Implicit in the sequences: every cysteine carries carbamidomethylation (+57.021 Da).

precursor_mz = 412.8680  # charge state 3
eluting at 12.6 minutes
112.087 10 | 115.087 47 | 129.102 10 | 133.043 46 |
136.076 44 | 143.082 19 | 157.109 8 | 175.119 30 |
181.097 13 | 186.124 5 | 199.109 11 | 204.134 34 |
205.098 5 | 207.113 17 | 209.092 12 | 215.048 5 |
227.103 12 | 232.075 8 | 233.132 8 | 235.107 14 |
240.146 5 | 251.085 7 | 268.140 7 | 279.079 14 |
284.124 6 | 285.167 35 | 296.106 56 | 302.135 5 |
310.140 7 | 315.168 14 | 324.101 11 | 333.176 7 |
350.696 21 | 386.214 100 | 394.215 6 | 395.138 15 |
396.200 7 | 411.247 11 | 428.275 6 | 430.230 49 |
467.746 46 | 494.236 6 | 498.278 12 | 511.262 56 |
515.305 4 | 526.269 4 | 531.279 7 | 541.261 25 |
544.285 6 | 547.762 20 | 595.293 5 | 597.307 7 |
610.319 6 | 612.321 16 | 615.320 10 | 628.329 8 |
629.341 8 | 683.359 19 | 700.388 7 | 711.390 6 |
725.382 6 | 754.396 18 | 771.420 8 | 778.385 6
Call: AACYAANSPRR - 99%
PTMs: only the fixed ones | Molecular formula: C50H81N19O16S | Theoretical neutral mass: 1235.5829 Da | Error: -0.6 ppm | Bond coverage: 7 of 10 | Neutral mass: 1235.582 Da
Annotation:
112.087 10 (Imm-R-NH3) | 115.087 47 (a2) | 129.102 10 (none) | 133.043 46 (Imm-C(cam)) |
136.076 44 (Imm-Y) | 143.082 19 (b2) | 157.109 8 (y1-H2O) | 175.119 30 (y1) |
181.097 13 (none) | 186.124 5 (none) | 199.109 11 (none) | 204.134 34 (none) |
205.098 5 (none) | 207.113 17 (int YA-CO) | 209.092 12 (none) | 215.048 5 (none) |
227.103 12 (none) | 232.075 8 (int AC) | 233.132 8 (none) | 235.107 14 (int YA) |
240.146 5 (none) | 251.085 7 (none) | 268.140 7 (none) | 279.079 14 (none) |
284.124 6 (none) | 285.167 35 (none) | 296.106 56 (int CY-CO) | 302.135 5 (none) |
310.140 7 (none) | 315.168 14 (none) | 324.101 11 (int CY) | 333.176 7 (none) |
350.696 21 (y6^2) | 386.214 100 (y7^2) | 394.215 6 (none) | 395.138 15 (int ACY) |
396.200 7 (none) | 411.247 11 (y3-NH3) | 428.275 6 (y3) | 430.230 49 (none) |
467.746 46 (y8^2) | 494.236 6 (none) | 498.278 12 (y4-NH3) | 511.262 56 (none) |
515.305 4 (y4) | 526.269 4 (none) | 531.279 7 (none) | 541.261 25 (none) |
544.285 6 (none) | 547.762 20 (y9^2) | 595.293 5 (none) | 597.307 7 (none) |
610.319 6 (none) | 612.321 16 (y5-NH3) | 615.320 10 (none) | 628.329 8 (none) |
629.341 8 (none) | 683.359 19 (y6-NH3) | 700.388 7 (y6) | 711.390 6 (none) |
725.382 6 (none) | 754.396 18 (y7-NH3) | 771.420 8 (y7) | 778.385 6 (none)

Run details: Sample conditions: run type: standard. MS/MS fragmentation: HCD. The peptides are synthetic standards.